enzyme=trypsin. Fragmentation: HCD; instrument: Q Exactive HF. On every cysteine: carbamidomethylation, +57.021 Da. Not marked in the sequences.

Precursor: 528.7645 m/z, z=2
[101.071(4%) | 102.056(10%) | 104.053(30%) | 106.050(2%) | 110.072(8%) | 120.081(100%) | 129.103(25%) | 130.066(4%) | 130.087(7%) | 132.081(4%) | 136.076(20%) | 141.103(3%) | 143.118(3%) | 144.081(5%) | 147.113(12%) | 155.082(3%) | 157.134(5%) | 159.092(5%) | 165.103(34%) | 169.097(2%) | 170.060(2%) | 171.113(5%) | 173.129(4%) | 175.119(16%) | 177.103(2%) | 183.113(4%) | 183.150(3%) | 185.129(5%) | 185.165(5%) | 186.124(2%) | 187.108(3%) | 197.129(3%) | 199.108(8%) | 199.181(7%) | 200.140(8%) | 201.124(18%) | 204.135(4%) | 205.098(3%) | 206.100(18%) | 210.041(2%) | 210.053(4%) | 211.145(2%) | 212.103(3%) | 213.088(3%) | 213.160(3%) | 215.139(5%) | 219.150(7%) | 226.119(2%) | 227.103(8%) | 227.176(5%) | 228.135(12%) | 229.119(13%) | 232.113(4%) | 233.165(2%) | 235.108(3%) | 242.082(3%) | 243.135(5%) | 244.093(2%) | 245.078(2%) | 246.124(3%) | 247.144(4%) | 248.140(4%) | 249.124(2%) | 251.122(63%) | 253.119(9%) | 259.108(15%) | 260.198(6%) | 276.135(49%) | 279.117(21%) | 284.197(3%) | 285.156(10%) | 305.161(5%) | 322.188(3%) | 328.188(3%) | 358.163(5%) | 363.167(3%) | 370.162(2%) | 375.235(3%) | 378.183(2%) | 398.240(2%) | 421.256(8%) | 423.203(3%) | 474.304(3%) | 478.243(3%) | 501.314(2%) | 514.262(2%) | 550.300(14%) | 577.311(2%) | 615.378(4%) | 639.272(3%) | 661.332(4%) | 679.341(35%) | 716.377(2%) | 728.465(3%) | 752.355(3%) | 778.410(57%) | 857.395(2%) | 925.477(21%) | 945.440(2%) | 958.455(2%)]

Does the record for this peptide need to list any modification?
No, none.

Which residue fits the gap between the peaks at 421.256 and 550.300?
The interval measures 129.044 and matches glutamate (E), residue mass 129.043.

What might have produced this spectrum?
  MFVEEVFR | 99%

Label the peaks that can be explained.
175.12 y1; 322.19 y2; 421.26 y3; 550.30 y4; 679.34 y5; 778.41 y6; 925.48 y7; 279.12 b2; 378.18 b3; 305.16 y2-NH3; 661.33 y5-H2O; 251.12 a2; 201.12 internal-VE-CO; 219.15 internal-FV-CO; 229.12 internal-VE; 247.14 internal-FV; 358.16 internal-VEE; 102.06 Imm-E; 104.05 Imm-M; 120.08 Imm-F

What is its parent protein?
Endothelin-converting enzyme 1-like (LOC116288204, A0A6P8HDV5, Actinia tenebrosa), residues 430 to 437.

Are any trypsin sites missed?
No missed cleavages.